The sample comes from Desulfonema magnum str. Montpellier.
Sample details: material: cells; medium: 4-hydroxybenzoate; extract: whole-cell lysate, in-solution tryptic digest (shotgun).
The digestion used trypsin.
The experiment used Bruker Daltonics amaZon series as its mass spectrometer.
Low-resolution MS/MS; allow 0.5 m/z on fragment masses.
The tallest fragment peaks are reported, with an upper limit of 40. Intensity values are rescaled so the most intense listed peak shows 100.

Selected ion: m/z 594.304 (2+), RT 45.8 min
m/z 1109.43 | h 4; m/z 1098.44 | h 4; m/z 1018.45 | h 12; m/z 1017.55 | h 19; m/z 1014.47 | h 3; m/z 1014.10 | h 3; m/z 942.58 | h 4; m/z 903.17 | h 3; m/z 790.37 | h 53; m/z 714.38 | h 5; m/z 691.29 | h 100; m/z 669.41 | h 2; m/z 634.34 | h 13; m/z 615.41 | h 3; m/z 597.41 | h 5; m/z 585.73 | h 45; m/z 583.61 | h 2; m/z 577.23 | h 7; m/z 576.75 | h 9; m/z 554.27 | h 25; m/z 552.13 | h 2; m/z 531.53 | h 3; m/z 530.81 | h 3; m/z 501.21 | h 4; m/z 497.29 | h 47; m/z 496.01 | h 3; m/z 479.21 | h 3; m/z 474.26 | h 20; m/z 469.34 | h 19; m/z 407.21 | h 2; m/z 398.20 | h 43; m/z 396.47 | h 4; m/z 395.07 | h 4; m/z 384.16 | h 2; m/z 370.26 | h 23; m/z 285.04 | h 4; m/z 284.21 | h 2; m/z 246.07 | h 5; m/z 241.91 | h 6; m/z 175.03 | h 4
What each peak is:
175.03 → y(1)
246.07 → y(2)
474.26 → y(4)
634.34 → y(5)
691.29 → y(6)
790.37 → y(7)
1017.55 → y(10)
398.20 → b(5)
497.29 → b(6)
554.27 → b(7)
714.38 → b(8)
942.58 → b(10)
479.21 → b(6)-H2O
370.26 → a(5)
469.34 → a(6)
585.73 → precursor-H2O^2
1018.45 → y(10) 13C
Interpretation: GIAGVVGC[+57.0215]NNAR
Match confidence: 99%
Elemental formula: C47H82N18O16S; Calculated monoisotopic mass: 1186.5877 Da; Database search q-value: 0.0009; Stretches of unproven order: G1-I2, A3-V5